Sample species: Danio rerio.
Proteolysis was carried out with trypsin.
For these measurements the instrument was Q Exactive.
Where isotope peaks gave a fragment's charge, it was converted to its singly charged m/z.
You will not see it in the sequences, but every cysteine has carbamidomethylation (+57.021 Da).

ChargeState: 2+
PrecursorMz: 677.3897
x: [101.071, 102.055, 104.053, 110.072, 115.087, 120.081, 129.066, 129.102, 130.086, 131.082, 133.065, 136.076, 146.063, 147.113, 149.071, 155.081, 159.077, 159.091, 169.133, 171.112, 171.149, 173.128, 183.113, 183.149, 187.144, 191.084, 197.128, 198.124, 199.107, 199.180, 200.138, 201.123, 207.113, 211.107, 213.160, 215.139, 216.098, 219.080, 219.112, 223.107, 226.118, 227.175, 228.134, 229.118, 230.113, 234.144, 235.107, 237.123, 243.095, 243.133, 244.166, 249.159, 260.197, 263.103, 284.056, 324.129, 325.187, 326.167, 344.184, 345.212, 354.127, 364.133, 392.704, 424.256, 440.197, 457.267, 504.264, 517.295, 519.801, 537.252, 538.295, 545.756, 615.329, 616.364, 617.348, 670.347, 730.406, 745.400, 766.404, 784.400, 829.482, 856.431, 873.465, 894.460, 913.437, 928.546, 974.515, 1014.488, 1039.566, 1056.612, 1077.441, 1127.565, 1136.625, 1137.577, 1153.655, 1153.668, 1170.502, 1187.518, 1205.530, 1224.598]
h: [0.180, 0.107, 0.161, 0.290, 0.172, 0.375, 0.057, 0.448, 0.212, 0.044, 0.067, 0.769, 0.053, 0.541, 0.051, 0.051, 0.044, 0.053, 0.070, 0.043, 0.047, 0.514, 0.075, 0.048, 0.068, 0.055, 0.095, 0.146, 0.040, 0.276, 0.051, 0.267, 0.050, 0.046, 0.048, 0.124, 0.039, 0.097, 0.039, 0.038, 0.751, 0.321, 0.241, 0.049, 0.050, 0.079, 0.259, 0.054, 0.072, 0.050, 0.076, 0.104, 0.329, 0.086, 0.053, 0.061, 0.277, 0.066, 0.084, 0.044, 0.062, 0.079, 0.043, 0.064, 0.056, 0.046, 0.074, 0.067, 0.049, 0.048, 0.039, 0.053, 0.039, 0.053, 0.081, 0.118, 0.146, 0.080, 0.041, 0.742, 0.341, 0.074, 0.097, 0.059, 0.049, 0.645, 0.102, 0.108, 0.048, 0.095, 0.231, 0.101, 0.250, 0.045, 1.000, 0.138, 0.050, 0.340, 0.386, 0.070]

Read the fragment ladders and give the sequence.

The precursor is at m/z 677.3897, its charge is 2+, and its neutral mass is 1352.765 Da.

Take water plus a proton (19.018) as the start and read the y series from the C-terminus:
y1 147.113: +128.095 = K
y2 260.197: +113.084 = L/I
y4 517.295: +257.098 = a gap, perhaps A + W, or C(+57.02) + P, or E + Q
y5 616.364: +99.069 = V
y6 730.406: +114.042 = N
y7 829.482: +99.076 = V
y8 928.546: +99.064 = V
y9 1056.612: +128.066 = Q
y10 1153.655: +97.043 = P
MH+ - last y ion: 200.12 = a gap, perhaps L/I + S, or T + V

Sequence with mass gaps: [200.12]PQVVNV[257.098]LK. L stands for leucine or isoleucine, which have the same mass.

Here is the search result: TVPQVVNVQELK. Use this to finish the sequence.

TV accounts for the 200.12 gap (calc. 200.116).
QE accounts for the 257.098 gap (calc. 257.101).
Whole peptide: calculated 1352.766 Da, measured 1352.765.

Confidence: 99%
What each peak is:
y10: 1153.655
y8: 928.546
y1: 147.113
a2: 173.128
y1-H2O: 129.102
y7: 829.482
y2: 260.197
int VPQ: 325.187
b2: 201.123
y10-NH3: 1136.625
y1-NH3: 130.086
imm Q: 101.071
y6: 730.406
imm E: 102.055
y9: 1056.612
b2-H2O: 183.113
y4: 517.295
int VPQV: 424.256
y5: 616.364
y9-H2O 2+: 519.801
y9-NH3: 1039.566
int PQVVN: 538.295